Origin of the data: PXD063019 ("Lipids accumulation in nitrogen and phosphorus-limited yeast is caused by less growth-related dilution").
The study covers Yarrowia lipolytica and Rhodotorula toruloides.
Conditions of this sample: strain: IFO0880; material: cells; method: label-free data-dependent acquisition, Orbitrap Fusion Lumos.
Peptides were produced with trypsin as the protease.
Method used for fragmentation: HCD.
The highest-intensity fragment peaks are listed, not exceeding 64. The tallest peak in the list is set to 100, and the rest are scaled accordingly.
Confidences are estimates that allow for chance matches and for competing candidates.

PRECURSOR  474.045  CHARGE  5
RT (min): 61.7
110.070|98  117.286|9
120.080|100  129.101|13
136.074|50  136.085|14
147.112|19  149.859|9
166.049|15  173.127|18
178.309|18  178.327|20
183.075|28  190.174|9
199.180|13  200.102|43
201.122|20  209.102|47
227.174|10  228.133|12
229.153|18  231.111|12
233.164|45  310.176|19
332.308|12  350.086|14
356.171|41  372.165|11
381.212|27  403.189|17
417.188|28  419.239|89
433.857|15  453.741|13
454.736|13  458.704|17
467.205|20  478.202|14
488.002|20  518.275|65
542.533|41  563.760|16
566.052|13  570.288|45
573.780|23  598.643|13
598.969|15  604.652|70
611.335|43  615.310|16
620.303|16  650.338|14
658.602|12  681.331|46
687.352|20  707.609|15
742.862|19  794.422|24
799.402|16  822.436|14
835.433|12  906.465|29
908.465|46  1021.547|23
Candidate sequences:
1. AQFAHPAGDHLSLLNLYHAYK	99%
PTMs: none
Chemical formula: C110H160N30O29
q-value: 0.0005
Neutral mass: 2365.189 Da
Order not shown by the fragments: A1-Q2, F3-A4, P6-A7, G8-L11, S12-L13
Fragment assignments: 147.11 (y1); 310.18 (y2); 381.21 (y3); 518.28 (y4); 681.33 (y5); 794.42 (y6); 908.47 (y7); 454.74 (y7²⁺); 1021.55 (y8); 611.34 (y10²⁺); 822.44 (y14²⁺); 906.47 (y16²⁺); 604.65 (y16³⁺); 650.34 (y17³⁺); 200.10 (b2); 129.10 (y1-H2O); 183.08 (b2-NH3); 173.13 (internal LS-CO); 199.18 (internal LL-CO); 201.12 (internal LS); 209.10 (internal AH); 227.17 (internal LL); 228.13 (internal LN); 356.17 (internal FAH); 372.17 (internal YHA); 478.20 (internal PAGDH); 110.07 (immonium H); 120.08 (immonium F); 136.07 (immonium Y)